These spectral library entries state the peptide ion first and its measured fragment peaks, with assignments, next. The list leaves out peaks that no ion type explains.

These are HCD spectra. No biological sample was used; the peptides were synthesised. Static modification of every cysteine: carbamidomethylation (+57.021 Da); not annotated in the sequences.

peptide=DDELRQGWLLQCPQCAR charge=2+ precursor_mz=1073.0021
101.071;13.7% (imm. Q)
112.087;18.5% (imm. R-NH3)
133.043;17.2% (imm. C(cam))
158.092;20.4% (y1-NH3)
159.091;14.8% (imm. W)
175.119;92.0% (y1)
203.066;18.6% (a2)
204.079;17.7% (internal CA-CO)
226.119;61.1% (internal PQ)
231.061;60.6% (b2)
232.076;19.3% (internal CA)
246.155;28.9% (y2)
289.097;17.6% (internal QC)
342.093;14.5% (b3-H2O)
360.103;100.0% (b3)
372.167;16.8% (internal QGW)
386.150;57.2% (internal QCP)
389.160;36.0% (y3-NH3)
406.186;21.1% (y3)
457.187;22.4% (internal PQCA)
473.184;16.2% (b4)
614.266;46.6% (y5-NH3)
629.288;40.9% (b5)
631.296;78.0% (y5)
774.307;20.5% (y6-NH3)
791.328;58.9% (y6)
893.455;74.7% (y14++)
902.357;19.6% (y7-NH3)
919.385;47.4% (y7)
957.976;71.4% (y15++)
972.454;18.3% (a8)
1000.446;24.3% (b8)
1015.482;57.3% (y16++)
1032.475;71.0% (y8)
1064.495;29.4% (precursor-NH3++)
1085.536;27.9% (a9)
1113.538;31.3% (b9)
1145.554;41.4% (y9)
1198.620;26.8% (a10)
1226.615;23.0% (b10)
1331.633;19.6% (y10)
1354.674;31.5% (b11)
1388.652;65.5% (y11)
1499.684;18.2% (y12-NH3)
1516.699;40.4% (y12)
Certainty: 99%